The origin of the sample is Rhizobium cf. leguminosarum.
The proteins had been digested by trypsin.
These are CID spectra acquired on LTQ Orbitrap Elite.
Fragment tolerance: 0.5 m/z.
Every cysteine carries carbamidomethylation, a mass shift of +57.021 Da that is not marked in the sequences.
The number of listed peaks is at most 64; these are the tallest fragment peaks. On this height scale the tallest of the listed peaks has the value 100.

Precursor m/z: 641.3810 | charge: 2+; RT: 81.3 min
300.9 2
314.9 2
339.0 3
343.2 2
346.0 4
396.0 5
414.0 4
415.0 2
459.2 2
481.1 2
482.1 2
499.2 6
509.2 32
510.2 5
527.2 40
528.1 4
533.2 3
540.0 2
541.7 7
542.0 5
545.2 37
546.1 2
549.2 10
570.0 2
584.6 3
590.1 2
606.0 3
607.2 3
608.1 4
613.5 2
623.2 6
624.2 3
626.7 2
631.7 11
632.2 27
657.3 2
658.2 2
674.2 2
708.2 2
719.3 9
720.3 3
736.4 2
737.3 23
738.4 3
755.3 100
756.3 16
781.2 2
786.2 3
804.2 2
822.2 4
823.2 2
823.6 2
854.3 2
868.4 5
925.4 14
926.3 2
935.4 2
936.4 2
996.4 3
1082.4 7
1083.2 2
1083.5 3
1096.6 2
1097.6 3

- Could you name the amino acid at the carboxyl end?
  K, lysine.

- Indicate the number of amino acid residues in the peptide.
  A total of 13 residues.

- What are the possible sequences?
  ALTAGLPIPPGFK (secure)

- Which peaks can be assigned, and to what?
  y5+ (545.2) | y7+ (755.3) | y8+ (868.4) | y9+ (925.4) | y10+ (996.4) | y11+ (1097.6) | y11++ (549.2) | b5+ (414.0) | b8+ (737.3) | b4-H2O+ (339.0) | b5-H2O+ (396.0) | b6-H2O+ (509.2) | b8-H2O+ (719.3) | b6+ or y5-H2O+ (527.2) | prec-H2O++ (632.2) | b6-H2O+ iso1 (510.2) | y5+ iso1 (546.1) | b8-H2O+ iso1 (720.3) | y7+ iso1 (756.3) | y9+ iso1 (926.3)

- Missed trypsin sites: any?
  It has none.